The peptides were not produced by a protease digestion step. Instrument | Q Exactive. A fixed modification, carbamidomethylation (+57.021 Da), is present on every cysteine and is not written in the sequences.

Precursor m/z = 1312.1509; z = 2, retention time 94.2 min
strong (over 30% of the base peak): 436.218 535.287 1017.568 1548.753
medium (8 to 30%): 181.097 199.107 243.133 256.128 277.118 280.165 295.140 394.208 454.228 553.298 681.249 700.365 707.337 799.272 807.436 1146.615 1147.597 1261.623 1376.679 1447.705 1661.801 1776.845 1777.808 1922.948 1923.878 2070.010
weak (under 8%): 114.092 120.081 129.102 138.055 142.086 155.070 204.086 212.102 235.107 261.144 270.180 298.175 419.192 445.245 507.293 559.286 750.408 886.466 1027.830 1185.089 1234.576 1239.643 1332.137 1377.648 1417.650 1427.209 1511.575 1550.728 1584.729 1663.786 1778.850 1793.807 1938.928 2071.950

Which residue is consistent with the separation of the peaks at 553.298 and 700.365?
The distance between the peaks is 147.067, which fits the residue mass of phenylalanine (F), 147.068.

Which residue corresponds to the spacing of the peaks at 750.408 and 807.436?
Gap 57.028: glycine (G), residue mass 57.021.

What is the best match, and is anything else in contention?
[+42.0106]-VNPTVFFDITADDEPLGRVSFEL (prob. 99%)

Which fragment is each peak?
a1 at 114.092, imm(F) at 120.081, b1 at 142.086, internal PT-H2O at 181.097, internal PT at 199.107, internal NP at 212.102, internal SF at 235.107, y2-H2O at 243.133, b2 at 256.128, y2 at 261.144, internal FE at 277.118, internal PTV-H2O at 280.165, internal PTV at 298.175, b4-H2O at 436.218, internal PTVF at 445.245, b4 at 454.228, b5-H2O at 535.287, b5 at 553.298, b6 at 700.365, internal PTVFFD at 707.337, y6 at 750.408, y7 at 807.436, y9 at 1017.568, y10 at 1146.615, y12 at 1376.679, y13 at 1447.705, y14 at 1548.753

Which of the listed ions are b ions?
b1, b2, b4, b5 and b6.